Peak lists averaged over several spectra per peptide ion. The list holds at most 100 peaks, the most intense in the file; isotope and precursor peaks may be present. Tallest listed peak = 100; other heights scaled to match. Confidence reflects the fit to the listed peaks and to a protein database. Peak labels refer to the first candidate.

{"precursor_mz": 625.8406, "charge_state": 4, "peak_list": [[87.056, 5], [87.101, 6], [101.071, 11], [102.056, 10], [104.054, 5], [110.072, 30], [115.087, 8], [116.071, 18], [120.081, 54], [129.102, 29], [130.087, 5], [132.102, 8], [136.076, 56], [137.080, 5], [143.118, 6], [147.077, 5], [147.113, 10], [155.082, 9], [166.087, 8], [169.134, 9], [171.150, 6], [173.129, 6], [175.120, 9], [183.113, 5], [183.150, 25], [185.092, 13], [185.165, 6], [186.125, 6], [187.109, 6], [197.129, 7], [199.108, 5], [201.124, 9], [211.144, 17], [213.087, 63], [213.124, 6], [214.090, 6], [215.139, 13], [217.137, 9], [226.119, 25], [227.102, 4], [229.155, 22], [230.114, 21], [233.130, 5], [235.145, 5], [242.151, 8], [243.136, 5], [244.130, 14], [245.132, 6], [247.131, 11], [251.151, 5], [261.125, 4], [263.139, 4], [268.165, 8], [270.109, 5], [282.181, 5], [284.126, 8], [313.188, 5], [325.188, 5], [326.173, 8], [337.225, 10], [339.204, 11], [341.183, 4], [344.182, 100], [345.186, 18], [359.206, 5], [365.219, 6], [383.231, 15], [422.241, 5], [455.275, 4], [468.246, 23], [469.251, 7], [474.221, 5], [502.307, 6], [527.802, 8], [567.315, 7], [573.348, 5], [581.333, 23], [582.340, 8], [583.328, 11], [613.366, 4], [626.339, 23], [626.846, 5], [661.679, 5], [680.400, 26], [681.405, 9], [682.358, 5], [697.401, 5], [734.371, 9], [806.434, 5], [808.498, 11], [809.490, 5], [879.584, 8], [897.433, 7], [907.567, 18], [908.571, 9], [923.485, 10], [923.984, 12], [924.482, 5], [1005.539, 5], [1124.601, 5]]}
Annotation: 87.06 imm N, 101.07 a2, 102.06 imm E, 129.10 y1-H2O, 130.09 y1-NH3, 136.08 imm Y, 137.08 imm Y iso1, 147.11 y1, 242.15 b3, 313.19 b4, 734.37 y8, 897.43 y9, 1124.60 b11
Candidates, best first:
1) GALALVERNEAPLGIVYGSDAVASK (highly likely, 90%)
Formula: C110H182N30O36 | Calculated monoisotopic mass: 2499.3333 Da | Taxon: Escherichia coli

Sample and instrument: The origin of the sample is Escherichia coli. Fragmentation: HCD.